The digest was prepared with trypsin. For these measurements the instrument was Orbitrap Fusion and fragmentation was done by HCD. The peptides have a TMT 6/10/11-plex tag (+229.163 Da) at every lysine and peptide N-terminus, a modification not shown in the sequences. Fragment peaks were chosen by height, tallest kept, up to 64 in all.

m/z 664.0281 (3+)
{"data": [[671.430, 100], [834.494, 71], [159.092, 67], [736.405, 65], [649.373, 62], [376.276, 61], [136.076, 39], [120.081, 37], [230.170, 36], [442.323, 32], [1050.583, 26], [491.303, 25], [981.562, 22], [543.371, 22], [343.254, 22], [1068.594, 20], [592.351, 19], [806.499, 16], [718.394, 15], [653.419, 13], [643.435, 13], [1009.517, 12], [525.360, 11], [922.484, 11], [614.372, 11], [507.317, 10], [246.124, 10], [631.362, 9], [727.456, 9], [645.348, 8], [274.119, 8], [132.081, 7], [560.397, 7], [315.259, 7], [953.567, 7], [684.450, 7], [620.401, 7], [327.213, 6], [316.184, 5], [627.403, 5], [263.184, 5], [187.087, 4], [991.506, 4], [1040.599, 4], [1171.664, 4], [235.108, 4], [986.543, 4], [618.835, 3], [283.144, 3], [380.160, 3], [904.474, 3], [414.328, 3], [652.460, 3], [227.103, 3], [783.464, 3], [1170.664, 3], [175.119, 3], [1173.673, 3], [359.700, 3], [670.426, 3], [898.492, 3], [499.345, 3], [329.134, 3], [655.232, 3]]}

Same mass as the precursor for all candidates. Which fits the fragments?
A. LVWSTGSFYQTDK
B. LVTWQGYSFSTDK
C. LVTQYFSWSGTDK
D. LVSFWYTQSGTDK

LVTQYFSWSGTDK, option C.

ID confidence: near certain
Annotated peaks: 120.081 (immonium F), 136.076 (immonium Y), 159.092 (immonium W), 230.170 (cleaved tag), 235.108 (int. FS), 246.124 (int. SW-CO), 274.119 (int. SW), 315.259 (a(1)), 316.184 (y(4)-H2O 2+), 343.254 (b(1)), 359.700 (y(5)-H2O 2+), 376.276 (y(1)), 414.328 (a(2)), 442.323 (b(2)), 491.303 (y(2)), 525.360 (b(3)-H2O), 543.371 (b(3)), 592.351 (y(3)), 631.362 (y(4)-H2O), 643.435 (a(4)), 649.373 (y(4)), 653.419 (b(4)-H2O), 671.430 (b(4)), 718.394 (y(5)-H2O), 736.405 (y(5)), 806.499 (a(5)), 834.494 (b(5)), 904.474 (y(6)-H2O), 922.484 (y(6)), 953.567 (a(6)), 981.562 (b(6)), 991.506 (y(7)-H2O), 1009.517 (y(7)), 1040.599 (a(7)), 1050.583 (b(7)-H2O), 1068.594 (b(7))